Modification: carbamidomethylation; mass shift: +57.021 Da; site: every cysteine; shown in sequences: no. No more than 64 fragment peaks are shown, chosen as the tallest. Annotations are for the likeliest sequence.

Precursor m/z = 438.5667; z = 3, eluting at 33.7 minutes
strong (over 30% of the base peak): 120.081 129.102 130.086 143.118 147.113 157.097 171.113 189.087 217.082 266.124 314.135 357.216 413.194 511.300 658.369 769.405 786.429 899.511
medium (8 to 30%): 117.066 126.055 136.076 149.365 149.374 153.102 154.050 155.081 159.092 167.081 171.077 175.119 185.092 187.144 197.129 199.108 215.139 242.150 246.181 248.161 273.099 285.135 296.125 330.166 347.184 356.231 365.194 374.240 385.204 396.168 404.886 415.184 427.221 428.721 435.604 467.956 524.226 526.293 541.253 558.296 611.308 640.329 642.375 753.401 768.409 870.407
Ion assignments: 147.113: y1 +K, 246.181: y2 +V, 374.240: y3 +Q, 511.300: y4 +H, 658.369: y5 +F, 786.429: y6 +Q, 899.511: y7 +I, 558.296: y9++ +SE, 404.886: y10+++ +P, 199.108: b2 +TP, 415.184: b4 +SE, 129.102: y1-H2O, 130.086: y1-NH3, 356.231: y3-H2O, 357.216: y3-NH3, 769.405: y6-NH3, 385.204: y6-NH3++, 171.113: a2, 296.125: int PSE-H2O, 314.135: int PSE, 330.166: int SEI, 365.194: int HQV, 413.194: int QFH, 427.221: int PSEI, 541.253: int QFHQ, 120.081: Imm-F
Leading candidate: TPSEIQFHQVK (99%)
Matched intensity: 54%
From protein: Mitogen-activated protein kinase kinase kinase kinase 2 (MAP4K2, Q12851)
Position in protein: 326-336
Order not fixed by the main ion series: S3-E4

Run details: The biological material was derived from Homo sapiens. Proteolysis: trypsin. Which instrument and fragmentation? Orbitrap Fusion Lumos and HCD.